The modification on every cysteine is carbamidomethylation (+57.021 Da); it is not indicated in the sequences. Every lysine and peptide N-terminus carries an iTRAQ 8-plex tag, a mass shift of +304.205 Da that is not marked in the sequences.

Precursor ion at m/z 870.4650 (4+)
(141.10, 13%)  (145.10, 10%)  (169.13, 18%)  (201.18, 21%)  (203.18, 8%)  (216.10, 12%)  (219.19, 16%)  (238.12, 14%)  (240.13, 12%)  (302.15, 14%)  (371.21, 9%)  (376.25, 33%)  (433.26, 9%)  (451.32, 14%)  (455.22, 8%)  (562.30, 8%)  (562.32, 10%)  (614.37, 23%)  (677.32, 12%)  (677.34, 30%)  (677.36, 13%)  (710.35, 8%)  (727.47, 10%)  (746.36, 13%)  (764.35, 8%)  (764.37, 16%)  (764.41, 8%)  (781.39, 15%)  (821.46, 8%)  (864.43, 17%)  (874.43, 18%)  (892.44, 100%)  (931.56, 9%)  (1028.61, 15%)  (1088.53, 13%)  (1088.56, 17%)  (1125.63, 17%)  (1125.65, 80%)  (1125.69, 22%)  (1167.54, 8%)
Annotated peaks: 451.32 is y1, 614.37 is y2, 727.47 is y3, 931.56 is y5, 1028.61 is y6, 1125.65 is y7, 376.25 is b1, 433.26 is b2, 562.32 is b3, 677.34 is b4, 764.37 is b5, 892.44 is b6, 1088.56 is b8, 746.36 is b5-H2O, 874.43 is b6-H2O, 864.43 is a6, 240.13 is internal-APA, 302.15 is internal-PGF
Top hit: AGEDSQPVPSAPAASQLSQEVPPGFLYK
Estimated probability: 90%
Modifications: only the fixed ones
Precursor error: +1.9 ppm
Explained intensity: 62%
Bond coverage: 13 of 27
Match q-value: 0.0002
Protein: Amphiphysin (AMPH, A0ABI7X3D8)
Residues: 1162-1189
Residues the ladder does not order: P7-V8, P9-V21, G24-F25

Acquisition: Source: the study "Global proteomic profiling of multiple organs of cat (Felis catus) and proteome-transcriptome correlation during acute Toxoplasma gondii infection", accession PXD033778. This one is from Felis catus. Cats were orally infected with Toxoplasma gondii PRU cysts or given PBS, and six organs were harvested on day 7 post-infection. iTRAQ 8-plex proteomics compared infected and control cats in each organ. Conditions of this sample: time: 7 days post-infection. The proteins underwent trypsin digestion. Spectra were acquired on TripleTOF 5600.